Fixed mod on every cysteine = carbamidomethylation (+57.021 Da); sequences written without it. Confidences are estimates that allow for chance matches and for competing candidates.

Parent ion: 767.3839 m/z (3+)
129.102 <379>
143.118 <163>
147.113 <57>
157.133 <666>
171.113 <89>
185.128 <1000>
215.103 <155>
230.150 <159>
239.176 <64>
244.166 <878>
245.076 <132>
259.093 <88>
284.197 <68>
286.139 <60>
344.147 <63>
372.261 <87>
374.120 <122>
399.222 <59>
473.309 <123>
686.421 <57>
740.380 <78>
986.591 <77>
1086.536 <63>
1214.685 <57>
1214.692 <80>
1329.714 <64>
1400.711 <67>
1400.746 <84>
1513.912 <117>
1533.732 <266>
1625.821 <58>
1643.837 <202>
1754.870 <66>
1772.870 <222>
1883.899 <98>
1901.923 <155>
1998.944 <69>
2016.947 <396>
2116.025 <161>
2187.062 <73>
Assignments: 129.102 is y1-H2O, 143.118 is int. AV-CO, 147.113 is y1, 157.133 is a2, 171.113 is int. AV, 185.128 is b2, 215.103 is int. VD, 230.150 is int. TK, 244.166 is y2, 245.076 is int. DE, 259.093 is int. EE, 284.197 is b3, 286.139 is int. AVD, 344.147 is int. VDE, 372.261 is y3, 374.120 is int. DEE, 399.222 is b4, 473.309 is y4, 686.421 is y6, 986.591 is y9, 1214.685 is y11, 1329.714 is y12, 1400.746 is y13, 1625.821 is y15-H2O, 1643.837 is y15, 1754.870 is y16-H2O, 1772.870 is y16, 1883.899 is y17-H2O, 1901.923 is y17, 1998.944 is y18-H2O, 2016.947 is y18, 2116.025 is y19, 2187.062 is y20
Likeliest peptide: LAVDEEENADNNTKANVTKPK
Assignment confidence: almost certain, 99%
Elemental formula: C95H158N28O38
Matched intensity: 89%
Bond coverage: 15 of 20
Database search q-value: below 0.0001
From protein: Transferrin receptor protein 1 (TFRC, P02786)
Protein positions: 40-60
Protein's organism: Homo sapiens
Precursor neutral mass: 2299.130 Da

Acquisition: The material is from Homo sapiens. Sample details: strain: ARPE-19; material: late endosomes; genotype: wild type. Enzyme used for proteolysis: trypsin. Data acquired on Q Exactive HF.